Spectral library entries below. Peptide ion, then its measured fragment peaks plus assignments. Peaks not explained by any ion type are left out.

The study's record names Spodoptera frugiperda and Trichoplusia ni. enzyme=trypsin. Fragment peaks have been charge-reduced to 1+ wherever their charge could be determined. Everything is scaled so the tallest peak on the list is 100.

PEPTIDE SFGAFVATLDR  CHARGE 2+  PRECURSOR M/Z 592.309
120.081 = 9 = imm F
175.119 = 11 = y1
205.097 = 2 = FG internal
207.113 = 59 = a2
219.114 = 1 = AF internal
219.150 = 2 = FV-CO internal
235.108 = 16 = b2
247.144 = 1 = FV internal
273.120 = 2 = y2-NH3
274.119 = 3 = b3-H2O
276.135 = 7 = FGA internal
290.147 = 2 = y2
292.129 = 35 = b3
335.171 = 5 = a4
345.157 = 6 = b4-H2O
363.166 = 8 = b4
375.204 = 1 = GAFV internal
403.231 = 3 = y3
482.240 = 3 = a5
487.249 = 1 = y4-NH3
492.224 = 4 = b5-H2O
504.278 = 12 = y4
510.234 = 3 = b5
557.307 = 1 = y5-H2O
558.291 = 2 = y5-NH3
575.315 = 47 = y5
656.378 = 1 = y6-H2O
674.384 = 43 = y6
821.453 = 64 = y7
892.490 = 16 = y8
931.498 = 2 = y9-H2O
949.511 = 100 = y9
Probability: 0.99